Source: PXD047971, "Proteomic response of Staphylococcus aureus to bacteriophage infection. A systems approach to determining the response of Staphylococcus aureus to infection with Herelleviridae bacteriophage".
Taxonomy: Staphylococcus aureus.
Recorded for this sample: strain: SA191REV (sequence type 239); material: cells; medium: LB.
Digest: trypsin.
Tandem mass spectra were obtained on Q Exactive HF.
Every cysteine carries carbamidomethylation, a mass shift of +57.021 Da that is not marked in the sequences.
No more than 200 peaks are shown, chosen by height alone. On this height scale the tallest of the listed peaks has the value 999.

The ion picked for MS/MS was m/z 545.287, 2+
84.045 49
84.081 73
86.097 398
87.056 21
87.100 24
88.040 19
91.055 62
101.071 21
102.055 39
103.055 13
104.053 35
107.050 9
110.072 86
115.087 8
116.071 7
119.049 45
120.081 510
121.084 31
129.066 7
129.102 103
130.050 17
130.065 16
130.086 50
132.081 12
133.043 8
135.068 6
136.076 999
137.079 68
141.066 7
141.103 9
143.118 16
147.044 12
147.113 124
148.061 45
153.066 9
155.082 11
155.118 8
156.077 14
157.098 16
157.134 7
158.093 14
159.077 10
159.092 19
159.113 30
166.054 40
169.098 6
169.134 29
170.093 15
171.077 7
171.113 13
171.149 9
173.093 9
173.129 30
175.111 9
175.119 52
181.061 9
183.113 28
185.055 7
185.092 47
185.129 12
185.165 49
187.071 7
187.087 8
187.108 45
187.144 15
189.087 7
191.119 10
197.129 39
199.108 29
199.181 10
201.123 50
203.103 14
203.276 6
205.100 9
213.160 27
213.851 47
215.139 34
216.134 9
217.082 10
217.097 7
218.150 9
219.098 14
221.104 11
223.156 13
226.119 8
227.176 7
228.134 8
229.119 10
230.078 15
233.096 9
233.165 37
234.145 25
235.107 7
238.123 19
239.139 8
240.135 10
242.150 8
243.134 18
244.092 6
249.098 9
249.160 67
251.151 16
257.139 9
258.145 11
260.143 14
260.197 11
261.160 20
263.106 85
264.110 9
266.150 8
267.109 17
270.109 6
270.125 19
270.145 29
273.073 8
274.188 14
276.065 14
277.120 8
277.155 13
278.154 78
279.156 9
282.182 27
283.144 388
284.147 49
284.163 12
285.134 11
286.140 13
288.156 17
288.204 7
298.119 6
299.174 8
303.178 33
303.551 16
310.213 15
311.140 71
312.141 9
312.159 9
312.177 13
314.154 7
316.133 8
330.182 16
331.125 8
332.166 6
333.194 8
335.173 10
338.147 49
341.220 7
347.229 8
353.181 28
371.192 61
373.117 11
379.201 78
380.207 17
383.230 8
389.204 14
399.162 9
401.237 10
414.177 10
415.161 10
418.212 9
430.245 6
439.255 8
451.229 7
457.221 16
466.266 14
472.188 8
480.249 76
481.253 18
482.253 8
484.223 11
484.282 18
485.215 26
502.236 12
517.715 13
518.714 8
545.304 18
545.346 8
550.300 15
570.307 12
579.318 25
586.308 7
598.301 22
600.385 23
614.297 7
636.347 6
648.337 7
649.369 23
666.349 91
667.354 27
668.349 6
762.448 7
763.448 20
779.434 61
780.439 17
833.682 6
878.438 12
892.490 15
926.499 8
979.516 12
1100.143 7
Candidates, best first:
1. YFISVTTMK [99%]
Modifications: none
Explained intensity: 61%
Cleavages seen: 8 of 8
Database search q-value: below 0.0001
Residues whose order the peaks leave open: none
Fragment matches: 84.081 -> immonium K-17; 86.097 -> immonium L/I; 87.100 -> immonium L/I isotope; 104.053 -> immonium M; 120.081 -> immonium F; 121.084 -> immonium F isotope; 129.102 -> y1-18; 130.086 -> y1-17; 136.076 -> immonium Y; 137.079 -> immonium Y isotope; 147.113 -> y1; 159.113 -> internal SV-28; 169.098 -> internal SV-18; 173.129 -> internal IS-28; 183.113 -> internal IS-18; 185.092 -> internal TT-18; 187.108 -> internal SV; 201.123 -> internal IS; 203.103 -> internal TT; 205.100 -> internal TM-28; 233.096 -> internal TM; 233.165 -> internal FI-28; 260.143 -> y2-18; 261.160 -> internal FI; 270.145 -> internal SVT-18; 278.154 -> y2; 279.156 -> y2 isotope; 283.144 -> a2; 284.147 -> a2 isotope; 288.156 -> internal SVT; 311.140 -> b2; 312.141 -> b2 isotope; 379.201 -> y3; 380.207 -> y3 isotope; 389.204 -> internal SVTT; 401.237 -> internal ISVT; 480.249 -> y4; 481.253 -> y4 isotope; 482.253 -> y4 2nd isotope; 579.318 -> y5; 648.337 -> y6-18; 666.349 -> y6; 667.354 -> y6 isotope; 779.434 -> y7; 780.439 -> y7 isotope; 926.499 -> y8